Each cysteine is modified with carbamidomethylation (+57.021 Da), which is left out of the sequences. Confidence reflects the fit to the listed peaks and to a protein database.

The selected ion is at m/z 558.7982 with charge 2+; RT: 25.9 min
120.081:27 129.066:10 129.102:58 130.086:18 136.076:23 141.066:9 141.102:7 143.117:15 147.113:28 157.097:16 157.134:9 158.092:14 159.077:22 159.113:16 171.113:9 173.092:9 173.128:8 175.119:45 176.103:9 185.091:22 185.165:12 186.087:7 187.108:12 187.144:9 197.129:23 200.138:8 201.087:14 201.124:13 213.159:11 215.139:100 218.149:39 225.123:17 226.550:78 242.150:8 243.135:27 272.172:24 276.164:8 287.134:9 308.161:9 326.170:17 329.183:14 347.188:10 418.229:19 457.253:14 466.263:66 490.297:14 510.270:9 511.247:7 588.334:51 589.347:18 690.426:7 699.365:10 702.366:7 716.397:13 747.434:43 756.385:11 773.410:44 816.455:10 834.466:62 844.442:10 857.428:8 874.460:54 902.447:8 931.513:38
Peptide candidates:
1) ELTGQGLAEAK 99%
Modified residues: none
Formula: C47H81N13O18
Calculated monoisotopic mass: 1115.5823 Da
Share of listed intensity explained: 42%
Bond coverage: 8 of 10
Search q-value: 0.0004
Order not shown by the fragments: E1-L2, G6-L7
Ions assigned: {"a2": 215.139, "y1-H2O": 129.102, "y9": 874.460, "y6": 588.334, "y8": 773.410, "y2": 218.149, "y1": 147.113, "b2": 243.135, "y4": 418.229, "y1-NH3": 130.086, "b2-H2O": 225.123, "b3-H2O": 326.170, "y3-H2O": 329.183, "y2-NH3": 201.124, "y7": 716.397, "y8-NH3": 756.385, "b7": 699.365, "y3": 347.188, "int(TGQ)": 287.134, "y9-NH3": 857.428, "int(GLA)": 242.150, "y2-H2O": 200.138, "b5-H2O": 511.247}

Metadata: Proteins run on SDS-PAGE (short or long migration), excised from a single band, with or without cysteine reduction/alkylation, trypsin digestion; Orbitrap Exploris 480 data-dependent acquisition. Digestion of the proteins employed trypsin. What were the spectra measured on? Orbitrap Exploris 480.